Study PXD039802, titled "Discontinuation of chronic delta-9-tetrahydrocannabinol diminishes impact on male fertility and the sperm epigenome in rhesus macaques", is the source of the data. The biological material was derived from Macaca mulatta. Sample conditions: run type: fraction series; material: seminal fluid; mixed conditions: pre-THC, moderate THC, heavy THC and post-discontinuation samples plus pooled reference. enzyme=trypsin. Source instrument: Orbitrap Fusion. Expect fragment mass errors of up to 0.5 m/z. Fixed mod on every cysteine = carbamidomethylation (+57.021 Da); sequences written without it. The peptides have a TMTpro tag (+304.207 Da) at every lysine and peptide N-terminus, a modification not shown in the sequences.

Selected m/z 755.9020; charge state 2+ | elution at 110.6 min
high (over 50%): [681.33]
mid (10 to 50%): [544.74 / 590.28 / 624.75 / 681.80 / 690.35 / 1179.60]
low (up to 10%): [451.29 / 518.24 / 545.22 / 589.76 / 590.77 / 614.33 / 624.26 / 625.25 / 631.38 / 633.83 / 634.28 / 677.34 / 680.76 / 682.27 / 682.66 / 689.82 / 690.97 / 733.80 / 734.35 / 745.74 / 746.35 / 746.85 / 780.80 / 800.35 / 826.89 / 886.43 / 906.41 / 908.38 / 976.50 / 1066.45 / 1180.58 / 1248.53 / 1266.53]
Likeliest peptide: NVLDCCISLL (high)
Modified residues: only the fixed ones
Calculated monoisotopic mass: 1509.7856 Da
Intensity explained: 14%
Bond coverage: 7 of 9
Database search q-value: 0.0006
Order not shown by the fragments: N1-V2
Matched peaks: 518.24 -> b2; 614.33 -> b3-NH3; 631.38 -> b3; 746.35 -> b4; 746.85 -> parent-H2O++; 906.41 -> b5; 1066.45 -> b6; 1179.60 -> b7; 1180.58 -> b7 13C; 1248.53 -> b8-H2O; 1266.53 -> b8